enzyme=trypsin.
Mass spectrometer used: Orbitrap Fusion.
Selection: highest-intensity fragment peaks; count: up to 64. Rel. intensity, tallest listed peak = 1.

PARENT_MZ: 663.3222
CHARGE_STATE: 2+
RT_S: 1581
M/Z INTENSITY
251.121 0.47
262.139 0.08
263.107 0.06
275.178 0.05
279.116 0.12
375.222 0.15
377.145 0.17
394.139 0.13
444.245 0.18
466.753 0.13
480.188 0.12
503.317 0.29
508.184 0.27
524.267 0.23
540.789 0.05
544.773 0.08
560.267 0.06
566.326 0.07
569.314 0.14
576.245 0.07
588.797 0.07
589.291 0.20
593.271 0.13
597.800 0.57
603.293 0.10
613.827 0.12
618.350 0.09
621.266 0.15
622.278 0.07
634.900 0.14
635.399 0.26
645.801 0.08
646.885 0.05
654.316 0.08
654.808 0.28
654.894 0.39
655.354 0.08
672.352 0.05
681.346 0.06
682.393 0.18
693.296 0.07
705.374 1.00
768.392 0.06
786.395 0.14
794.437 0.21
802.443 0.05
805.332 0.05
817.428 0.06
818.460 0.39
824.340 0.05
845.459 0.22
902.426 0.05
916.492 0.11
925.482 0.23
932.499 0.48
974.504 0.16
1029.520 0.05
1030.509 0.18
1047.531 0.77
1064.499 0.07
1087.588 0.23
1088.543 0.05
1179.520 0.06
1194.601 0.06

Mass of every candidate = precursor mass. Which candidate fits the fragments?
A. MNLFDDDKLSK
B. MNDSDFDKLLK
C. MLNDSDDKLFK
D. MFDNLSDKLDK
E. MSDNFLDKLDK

D, which is MFDNLSDKLDK. Ion types: b and y; matched: 6 for A, 4 for B, 3 for C, 18 for D and 8 for E.

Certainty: 99%
Assignments:
251.121 → a(2)
262.139 → y(2)
279.116 → b(2)
375.222 → y(3)
377.145 → internal-FDN
394.139 → b(3)
444.245 → internal-LSDK
466.753 → y(8)^2+
480.188 → a(4)
503.317 → y(4)
508.184 → b(4)
524.267 → y(9)^2+
588.797 → y(10)-H2O^2+
589.291 → y(10)-NH3^2+
593.271 → a(5)
597.800 → y(10)^2+
618.350 → y(5)
621.266 → b(5)
654.316 → prec-H2O^2+
654.808 → prec-NH3^2+
705.374 → y(6)
818.460 → y(7)
932.499 → y(8)
1029.520 → y(9)-H2O
1030.509 → y(9)-NH3
1047.531 → y(9)
1064.499 → b(9)
1179.520 → b(10)
1194.601 → y(10)